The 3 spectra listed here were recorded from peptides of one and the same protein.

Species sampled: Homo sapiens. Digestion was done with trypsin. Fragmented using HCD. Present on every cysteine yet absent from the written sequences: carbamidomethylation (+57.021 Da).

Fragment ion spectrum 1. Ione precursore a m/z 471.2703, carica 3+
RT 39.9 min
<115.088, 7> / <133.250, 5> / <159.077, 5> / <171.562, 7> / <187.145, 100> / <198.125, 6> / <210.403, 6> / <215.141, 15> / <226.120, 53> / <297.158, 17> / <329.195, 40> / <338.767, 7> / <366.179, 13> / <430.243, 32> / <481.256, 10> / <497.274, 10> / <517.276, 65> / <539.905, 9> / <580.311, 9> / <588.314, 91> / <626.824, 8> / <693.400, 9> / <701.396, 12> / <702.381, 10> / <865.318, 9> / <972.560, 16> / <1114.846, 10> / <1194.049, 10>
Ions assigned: 187.145 a(2), 588.314 y(6), 517.276 y(5), 226.120 int PQ, 329.195 y(3), 430.243 y(4), 297.158 int PQA, 972.560 y(10), 215.141 b(2), 701.396 y(7), 497.274 int PQASL, 580.311 b(6)-18, 693.400 b(7)-18, 198.125 int PQ-28, 159.077 int AS
Interpretation: TLPQASLLASTGPR, very high

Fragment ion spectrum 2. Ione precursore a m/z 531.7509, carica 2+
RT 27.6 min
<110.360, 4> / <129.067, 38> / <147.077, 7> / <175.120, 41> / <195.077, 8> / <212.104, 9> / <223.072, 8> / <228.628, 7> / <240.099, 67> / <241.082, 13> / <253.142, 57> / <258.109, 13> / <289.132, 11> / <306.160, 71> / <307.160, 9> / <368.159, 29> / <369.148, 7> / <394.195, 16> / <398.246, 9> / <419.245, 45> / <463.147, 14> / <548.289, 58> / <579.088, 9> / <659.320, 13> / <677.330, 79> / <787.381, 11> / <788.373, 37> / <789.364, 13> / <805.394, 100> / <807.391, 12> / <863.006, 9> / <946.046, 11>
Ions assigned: 805.394 y(6), 677.330 y(5), 306.160 y(2), 240.099 b(2)-18, 548.289 y(4), 419.245 y(3), 175.120 y(1), 788.373 y(6)-17, 368.159 b(3)-18, 394.195 y(6)-18^2, 258.109 b(2), 241.082 b(2)-17, 659.320 y(5)-18, 787.381 y(6)-18, 289.132 y(2)-17
Interpretation: EQQEELMR, very high

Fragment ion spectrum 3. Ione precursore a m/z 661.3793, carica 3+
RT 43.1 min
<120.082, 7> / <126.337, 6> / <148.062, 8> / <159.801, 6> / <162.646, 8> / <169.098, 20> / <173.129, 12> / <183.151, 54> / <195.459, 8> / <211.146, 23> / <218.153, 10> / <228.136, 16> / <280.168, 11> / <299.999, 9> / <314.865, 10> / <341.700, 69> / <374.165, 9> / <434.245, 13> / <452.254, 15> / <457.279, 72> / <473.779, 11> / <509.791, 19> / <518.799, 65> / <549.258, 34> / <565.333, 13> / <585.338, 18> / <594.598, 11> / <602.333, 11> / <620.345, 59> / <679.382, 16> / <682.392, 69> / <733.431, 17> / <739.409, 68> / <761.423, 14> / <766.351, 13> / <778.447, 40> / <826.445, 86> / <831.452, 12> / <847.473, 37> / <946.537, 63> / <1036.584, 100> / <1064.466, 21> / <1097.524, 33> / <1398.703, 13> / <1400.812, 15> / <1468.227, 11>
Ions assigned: 1036.584 y(12), 826.445 y(10), 457.279 y(5), 341.700 y(8)^2, 682.392 y(8), 739.409 y(9), 518.799 y(12)^2, 946.537 b(10), 620.345 b(7), 183.151 int PL-28, 847.473 b(9), 211.146 int PL, 169.098 b(2), 509.791 y(12)-18^2, 585.338 y(7), 733.431 b(8), 228.136 int LN, 452.254 int PGPTV, 602.333 b(7)-18, 218.153 y(2)
Interpretation: PAPGPTVLNVPLSGPGAPAAAK, very high

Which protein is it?
snRNA-activating protein complex subunit 4 (SNAPC4, Q5SXM2).

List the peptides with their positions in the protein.
EQQEELMR (113-120), TLPQASLLASTGPR (874-887), PAPGPTVLNVPLSGPGAPAAAK (941-962).

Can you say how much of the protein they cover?
44/1469 residues (3%).